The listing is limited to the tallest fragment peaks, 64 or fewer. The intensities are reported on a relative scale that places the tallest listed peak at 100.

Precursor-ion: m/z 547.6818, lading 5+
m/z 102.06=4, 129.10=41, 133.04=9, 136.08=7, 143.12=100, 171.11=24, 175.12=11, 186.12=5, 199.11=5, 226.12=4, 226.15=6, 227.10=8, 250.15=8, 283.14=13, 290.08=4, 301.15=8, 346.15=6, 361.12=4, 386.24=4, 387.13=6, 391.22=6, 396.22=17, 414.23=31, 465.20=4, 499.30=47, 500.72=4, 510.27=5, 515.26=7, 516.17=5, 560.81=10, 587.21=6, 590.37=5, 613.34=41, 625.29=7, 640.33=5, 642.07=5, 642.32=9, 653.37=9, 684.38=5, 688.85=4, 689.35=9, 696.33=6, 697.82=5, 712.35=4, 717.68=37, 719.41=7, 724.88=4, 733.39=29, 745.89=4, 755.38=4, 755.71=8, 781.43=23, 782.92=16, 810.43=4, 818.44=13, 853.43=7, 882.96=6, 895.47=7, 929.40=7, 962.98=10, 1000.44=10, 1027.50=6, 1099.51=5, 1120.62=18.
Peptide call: AVGDKLPEC[+57.0215]EAVC[+57.0215]GKPKNPANPVQR
Match probability: 99%
Not ruled out: none
Molecular formula: C115H192N36O37S2; Calculated monoisotopic mass: 2733.3691 Da; Bonds covered: 17 of 24; Observed mass: 2733.373 Da; Residues the ladder does not order: A1-V2, G3-K5, G14-K15, P16-K17, P22-Q24
Marked peaks: 143.12 is a2; 499.30 is y4; 613.34 is y5; 717.68 is y19 3+; 414.23 is internal-GDKL; 733.39 is y13 2+; 171.11 is b2; 781.43 is y7; 1120.62 is y10; 782.92 is y14 2+; 283.14 is internal-NPA; 818.44 is y15 2+; 175.12 is y1; 962.98 is y17 2+; 560.81 is y10 2+; 653.37 is y12 2+; 642.32 is y17 3+; 133.04 is Imm-C(cam); 250.15 is y4 2+; 227.10 is internal-PE; 301.15 is internal-GDK; 755.71 is y20 3+ isotope; 895.47 is y8; 587.21 is internal-PEC[+57.0215]EA; 387.13 is internal-PEC[+57.0215]; 226.15 is internal-KP; 882.96 is y16 2+; 346.15 is internal-C[+57.0215]GK; 391.22 is y7 2+; 1027.50 is y18 2+; 516.17 is internal-PEC[+57.0215]E; 684.38 is y6; 199.11 is internal-PE-CO; 1099.51 is b10; 186.12 is internal-GK; 755.38 is y20 3+; 724.88 is y13-NH3 2+; 361.12 is internal-C[+57.0215]EA; 102.06 is Imm-E; 290.08 is internal-EC[+57.0215]; 810.43 is b8

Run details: Species: Homo sapiens. Sample details: material: right atrium biopsy; clinical group: mitral valve regurgitation; fraction: 9. The proteins underwent trypsin digestion. Spectra from Q Exactive, fragmentation method HCD.